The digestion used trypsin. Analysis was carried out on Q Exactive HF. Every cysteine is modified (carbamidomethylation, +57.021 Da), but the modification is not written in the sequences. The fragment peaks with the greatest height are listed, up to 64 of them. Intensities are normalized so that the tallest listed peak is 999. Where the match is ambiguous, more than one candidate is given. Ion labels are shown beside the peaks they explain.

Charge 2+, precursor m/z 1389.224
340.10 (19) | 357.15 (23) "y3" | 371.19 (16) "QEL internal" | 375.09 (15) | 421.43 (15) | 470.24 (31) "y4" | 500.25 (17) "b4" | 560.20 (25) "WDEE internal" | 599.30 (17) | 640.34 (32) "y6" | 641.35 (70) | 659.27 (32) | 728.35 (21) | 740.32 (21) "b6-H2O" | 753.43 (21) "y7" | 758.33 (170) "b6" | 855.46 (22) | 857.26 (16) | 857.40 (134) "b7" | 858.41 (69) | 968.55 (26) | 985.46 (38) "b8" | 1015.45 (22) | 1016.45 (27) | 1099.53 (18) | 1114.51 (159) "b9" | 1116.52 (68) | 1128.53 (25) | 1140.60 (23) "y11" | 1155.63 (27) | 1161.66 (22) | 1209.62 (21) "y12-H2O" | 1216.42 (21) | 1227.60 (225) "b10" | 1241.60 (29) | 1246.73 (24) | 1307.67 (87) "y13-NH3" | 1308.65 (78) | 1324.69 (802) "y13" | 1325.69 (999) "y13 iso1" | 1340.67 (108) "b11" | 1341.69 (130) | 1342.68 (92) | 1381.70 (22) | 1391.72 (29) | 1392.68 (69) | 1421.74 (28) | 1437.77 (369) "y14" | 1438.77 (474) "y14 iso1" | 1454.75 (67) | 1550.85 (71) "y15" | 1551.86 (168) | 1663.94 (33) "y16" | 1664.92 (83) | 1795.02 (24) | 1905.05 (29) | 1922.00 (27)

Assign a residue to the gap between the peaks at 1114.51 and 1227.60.
The gap comes to 113.09. The residue that fits is leucine or isoleucine (L/I), residue mass 113.08.

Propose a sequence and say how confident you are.
VVWDEEVQELILPSTTGQLGILSNH - 0.99

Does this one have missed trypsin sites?
It has none.